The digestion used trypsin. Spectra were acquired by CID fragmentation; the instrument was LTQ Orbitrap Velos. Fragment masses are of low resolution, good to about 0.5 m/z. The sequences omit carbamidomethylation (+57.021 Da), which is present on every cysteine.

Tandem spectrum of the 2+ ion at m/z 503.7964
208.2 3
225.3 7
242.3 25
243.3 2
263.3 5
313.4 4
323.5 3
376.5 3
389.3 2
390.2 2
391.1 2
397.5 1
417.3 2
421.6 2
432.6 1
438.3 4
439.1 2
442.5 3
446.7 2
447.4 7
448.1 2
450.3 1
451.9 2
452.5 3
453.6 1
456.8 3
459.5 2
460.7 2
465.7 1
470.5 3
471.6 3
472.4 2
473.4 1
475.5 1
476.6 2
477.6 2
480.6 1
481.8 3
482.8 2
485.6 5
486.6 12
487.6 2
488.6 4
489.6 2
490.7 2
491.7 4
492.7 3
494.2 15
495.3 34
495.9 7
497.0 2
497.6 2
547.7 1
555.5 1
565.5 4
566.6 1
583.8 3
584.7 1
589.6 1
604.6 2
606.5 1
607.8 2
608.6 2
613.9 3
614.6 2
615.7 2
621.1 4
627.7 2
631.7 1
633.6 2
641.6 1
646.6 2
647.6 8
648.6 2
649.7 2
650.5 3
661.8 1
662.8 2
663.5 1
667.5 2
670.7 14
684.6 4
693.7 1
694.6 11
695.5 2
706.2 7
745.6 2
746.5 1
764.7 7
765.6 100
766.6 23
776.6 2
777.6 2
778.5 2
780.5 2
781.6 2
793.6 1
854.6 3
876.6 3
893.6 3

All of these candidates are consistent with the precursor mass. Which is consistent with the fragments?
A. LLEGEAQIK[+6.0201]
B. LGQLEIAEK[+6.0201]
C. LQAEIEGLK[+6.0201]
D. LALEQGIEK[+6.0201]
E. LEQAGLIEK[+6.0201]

Answer: C

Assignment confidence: near certain, 99%
Fragment ions: y_7 (765.6); precursor-18^2 (495.3); b_2 (242.3); y_7 iso1 (766.6); y_6 (694.6); b_2-17 (225.3); y_5 (565.5); b_3 (313.4); b_6 (684.6); y_3 (323.5); y_8-17 (876.6); b_8 (854.6); y_8 (893.6); b_4 (442.5); y_6 iso1 (695.5); y_5 iso1 (566.6)